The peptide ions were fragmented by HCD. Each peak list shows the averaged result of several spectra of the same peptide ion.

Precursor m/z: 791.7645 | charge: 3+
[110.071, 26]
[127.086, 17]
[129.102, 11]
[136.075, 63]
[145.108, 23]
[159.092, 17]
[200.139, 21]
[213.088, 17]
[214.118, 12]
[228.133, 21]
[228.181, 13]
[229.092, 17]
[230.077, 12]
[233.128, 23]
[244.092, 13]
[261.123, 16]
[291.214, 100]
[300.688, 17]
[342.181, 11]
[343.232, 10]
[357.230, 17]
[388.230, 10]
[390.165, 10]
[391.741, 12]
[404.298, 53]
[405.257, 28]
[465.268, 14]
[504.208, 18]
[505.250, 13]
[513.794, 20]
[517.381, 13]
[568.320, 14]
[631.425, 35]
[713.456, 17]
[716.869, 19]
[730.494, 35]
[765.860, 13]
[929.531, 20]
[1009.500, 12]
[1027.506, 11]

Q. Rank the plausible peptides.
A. (itraq4)-K(itraq4)NS(ph)LSEPYENIVNILK(itraq4) (prob. 98%)

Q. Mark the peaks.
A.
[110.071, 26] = ?
[127.086, 17] = ?
[129.102, 11] = ?
[136.075, 63] = Imm-Y
[145.108, 23] = whole tag
[159.092, 17] = ?
[200.139, 21] = internal NI-CO
[213.088, 17] = ?
[214.118, 12] = internal VN
[228.133, 21] = internal NI
[228.181, 13] = ?
[229.092, 17] = ?
[230.077, 12] = ?
[233.128, 23] = internal PY-CO
[244.092, 13] = internal EN
[261.123, 16] = internal PY
[291.214, 100] = y1
[300.688, 17] = b3-H3PO4²⁺
[342.181, 11] = ?
[343.232, 10] = ?
[357.230, 17] = b4-H3PO4²⁺
[388.230, 10] = ?
[390.165, 10] = internal EPY
[391.741, 12] = ?
[404.298, 53] = y2
[405.257, 28] = ?
[465.268, 14] = b6-H3PO4²⁺
[504.208, 18] = internal PYEN
[505.250, 13] = b6-H2O²⁺
[513.794, 20] = b7-H3PO4²⁺
[517.381, 13] = y3
[568.320, 14] = ?
[631.425, 35] = y4
[713.456, 17] = b4-H3PO4
[716.869, 19] = b10-H3PO4²⁺
[730.494, 35] = y5
[765.860, 13] = b10²⁺
[929.531, 20] = b6-H3PO4
[1009.500, 12] = b6-H2O
[1027.506, 11] = b6

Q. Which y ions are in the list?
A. y1, y2, y3, y4 and y5.